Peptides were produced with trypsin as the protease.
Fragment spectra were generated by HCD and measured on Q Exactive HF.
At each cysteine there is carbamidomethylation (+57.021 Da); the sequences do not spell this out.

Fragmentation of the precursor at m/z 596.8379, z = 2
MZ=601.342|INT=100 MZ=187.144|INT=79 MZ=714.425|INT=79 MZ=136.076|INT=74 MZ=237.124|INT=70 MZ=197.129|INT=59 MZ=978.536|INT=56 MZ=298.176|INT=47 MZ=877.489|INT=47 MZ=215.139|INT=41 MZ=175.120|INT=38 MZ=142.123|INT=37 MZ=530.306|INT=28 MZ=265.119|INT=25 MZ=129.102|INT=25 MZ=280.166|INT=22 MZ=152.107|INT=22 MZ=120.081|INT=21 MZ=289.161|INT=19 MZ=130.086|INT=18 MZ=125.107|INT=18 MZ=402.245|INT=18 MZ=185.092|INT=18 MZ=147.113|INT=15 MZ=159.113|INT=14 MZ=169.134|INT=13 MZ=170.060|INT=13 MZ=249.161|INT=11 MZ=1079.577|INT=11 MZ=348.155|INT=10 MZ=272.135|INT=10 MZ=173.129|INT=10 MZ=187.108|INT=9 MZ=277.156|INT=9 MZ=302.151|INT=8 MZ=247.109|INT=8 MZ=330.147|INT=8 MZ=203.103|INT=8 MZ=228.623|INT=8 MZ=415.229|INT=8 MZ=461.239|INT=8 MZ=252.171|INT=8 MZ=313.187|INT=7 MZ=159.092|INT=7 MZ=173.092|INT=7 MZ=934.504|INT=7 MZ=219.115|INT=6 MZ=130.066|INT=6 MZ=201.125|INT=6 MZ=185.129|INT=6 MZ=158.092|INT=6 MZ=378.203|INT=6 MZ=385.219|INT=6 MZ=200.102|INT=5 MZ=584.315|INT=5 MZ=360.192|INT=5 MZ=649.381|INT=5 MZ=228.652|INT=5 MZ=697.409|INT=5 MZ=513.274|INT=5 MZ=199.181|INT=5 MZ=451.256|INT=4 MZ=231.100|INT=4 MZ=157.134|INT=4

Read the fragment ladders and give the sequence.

From precursor m/z 596.8379 and charge 2+, the neutral mass comes to 1191.661 Da.

In the y series, reading runs from the C-terminus and begins at water plus a proton (19.018):
y1 175.120: +156.102 = R
y2 289.161: +114.041 = N
y3 402.245: +113.084 = L/I
y4 530.306: +128.061 = Q
y5 601.342: +71.036 = A
y6 714.425: +113.083 = L/I
y7 877.489: +163.064 = Y
y8 978.536: +101.047 = T
y9 1079.577: +101.041 = T
How far from the last y ion to MH+? 113.09 = L/I

The match is the peptide LTTYLAQLNR. Its calculated mass is 1191.661 Da. The ladders do not distinguish L from I.

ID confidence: 0.99
Explained peaks: y5 601.342, a2 187.144, y6 714.425, imm. Y 136.076, internal TY-CO 237.124, b2-H2O 197.129, y8 978.536, b3-H2O 298.176, y7 877.489, b2 215.139, y1 175.120, y4 530.306, internal TY 265.119, y2 289.161, y3 402.245, internal TT-H2O 185.092, internal YL-CO 249.161, y9 1079.577, y2-NH3 272.135, internal YL 277.156, internal TY-H2O 247.109, internal TT 203.103, b4-H2O 461.239, internal LAQ 313.187, internal LA 185.129, y1-NH3 158.092, internal TYL 378.203, y3-NH3 385.219, internal AQ 200.102, y5-NH3 584.315, internal TYL-H2O 360.192, y4-NH3 513.274, internal LA-CO 157.134